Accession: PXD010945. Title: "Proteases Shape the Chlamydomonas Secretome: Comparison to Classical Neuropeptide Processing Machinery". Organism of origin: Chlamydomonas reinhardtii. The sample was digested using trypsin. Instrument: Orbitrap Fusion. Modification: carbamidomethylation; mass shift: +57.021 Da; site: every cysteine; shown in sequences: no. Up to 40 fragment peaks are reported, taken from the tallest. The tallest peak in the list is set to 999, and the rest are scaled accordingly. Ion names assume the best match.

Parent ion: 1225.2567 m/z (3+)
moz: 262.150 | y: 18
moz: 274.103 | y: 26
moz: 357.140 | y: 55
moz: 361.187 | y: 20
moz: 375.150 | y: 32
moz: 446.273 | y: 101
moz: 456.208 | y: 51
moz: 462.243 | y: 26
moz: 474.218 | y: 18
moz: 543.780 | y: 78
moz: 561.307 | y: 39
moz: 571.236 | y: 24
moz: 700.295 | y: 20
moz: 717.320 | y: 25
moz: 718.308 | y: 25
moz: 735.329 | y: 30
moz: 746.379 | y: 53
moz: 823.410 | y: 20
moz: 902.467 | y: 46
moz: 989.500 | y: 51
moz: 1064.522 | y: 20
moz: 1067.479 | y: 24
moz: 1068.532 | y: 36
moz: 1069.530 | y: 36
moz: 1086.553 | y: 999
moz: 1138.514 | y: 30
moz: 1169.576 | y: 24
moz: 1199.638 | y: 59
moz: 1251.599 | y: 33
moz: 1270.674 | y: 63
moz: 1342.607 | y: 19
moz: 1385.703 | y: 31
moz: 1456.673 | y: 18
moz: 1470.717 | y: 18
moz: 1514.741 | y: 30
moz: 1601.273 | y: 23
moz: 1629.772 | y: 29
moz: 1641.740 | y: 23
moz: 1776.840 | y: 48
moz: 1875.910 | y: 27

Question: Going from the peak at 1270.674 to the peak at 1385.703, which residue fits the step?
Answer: The difference is 115.029, which corresponds to aspartate (D), residue mass 115.027.

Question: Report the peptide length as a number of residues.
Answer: Its length is 35 residues.

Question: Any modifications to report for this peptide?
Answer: None to report.

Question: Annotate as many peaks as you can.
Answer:
y2: 262.150
y4: 446.273
y7: 746.379
y9: 902.467
y10: 989.500
y11: 1086.553
y11(2+): 543.780
y12: 1199.638
y13: 1270.674
y14: 1385.703
y15: 1514.741
y16: 1629.772
y17: 1776.840
y18: 1875.910
b3: 274.103
b4: 375.150
b5: 474.218
b7: 735.329
y11-17: 1069.530
b4-18: 357.140
b5-18: 456.208
b6-17: 571.236
b7-18: 717.320
b7-17: 718.308
b32-17(2+): 1641.740
internal-VNF: 361.187
internal-PHNI: 462.243

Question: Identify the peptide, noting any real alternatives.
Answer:
1. SGETVNFVNNAGFPHNIVFDEDAIPSGVNADAISR - 99%

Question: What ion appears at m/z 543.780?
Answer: Peak at m/z 543.780, assigned y11(2+): the last 11 residues (PSGVNADAISR), charge 2+.

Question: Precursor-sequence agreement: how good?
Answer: Error +1.0 ppm vs. calculated m/z 1225.2554.

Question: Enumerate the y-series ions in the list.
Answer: y2, y4, y7, y9, y10, y11, y12, y13, y14, y15, y16, y17 and y18.